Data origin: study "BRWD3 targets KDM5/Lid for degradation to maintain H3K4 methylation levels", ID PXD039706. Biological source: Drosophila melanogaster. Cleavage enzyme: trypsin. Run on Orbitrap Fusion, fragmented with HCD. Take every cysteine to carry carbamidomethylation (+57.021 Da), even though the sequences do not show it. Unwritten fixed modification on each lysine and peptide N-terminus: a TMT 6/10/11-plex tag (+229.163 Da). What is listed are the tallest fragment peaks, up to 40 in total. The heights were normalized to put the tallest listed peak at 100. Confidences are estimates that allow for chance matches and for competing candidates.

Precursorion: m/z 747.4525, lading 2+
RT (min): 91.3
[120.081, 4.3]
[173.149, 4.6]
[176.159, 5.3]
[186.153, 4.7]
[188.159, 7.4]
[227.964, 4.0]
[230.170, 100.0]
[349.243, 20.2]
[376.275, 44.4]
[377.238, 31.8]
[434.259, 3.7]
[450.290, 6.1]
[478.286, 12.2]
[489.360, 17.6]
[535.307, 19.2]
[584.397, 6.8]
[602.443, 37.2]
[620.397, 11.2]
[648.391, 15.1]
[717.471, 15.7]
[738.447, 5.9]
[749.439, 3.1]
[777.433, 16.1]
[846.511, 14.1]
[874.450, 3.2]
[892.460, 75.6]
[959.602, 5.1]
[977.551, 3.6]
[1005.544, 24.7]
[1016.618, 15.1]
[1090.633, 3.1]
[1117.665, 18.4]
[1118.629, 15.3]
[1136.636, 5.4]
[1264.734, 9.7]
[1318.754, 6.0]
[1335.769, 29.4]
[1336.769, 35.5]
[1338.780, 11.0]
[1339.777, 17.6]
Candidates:
1. FTGLEDLLK (firm)
Monoisotopic mass: 1492.8907 Da | Mass error: -0.2 ppm | Matched intensity: 78% | Backbone bonds with an ion: 8 of 8 | Order not shown by the fragments: none
Peak identities: 120.081 imm(F), 230.170 whole tag, 349.243 a1, 376.275 y1, 377.238 b1, 450.290 a2, 478.286 b2, 489.360 y2, 535.307 b3, 602.443 y3, 620.397 a4, 648.391 b4, 717.471 y4, 738.447 parent-H2O++, 749.439 a5, 777.433 b5, 846.511 y5, 874.450 b6-H2O, 892.460 b6, 959.602 y6, 977.551 a7, 1005.544 b7, 1016.618 y7, 1090.633 a8, 1117.665 y8, 1118.629 b8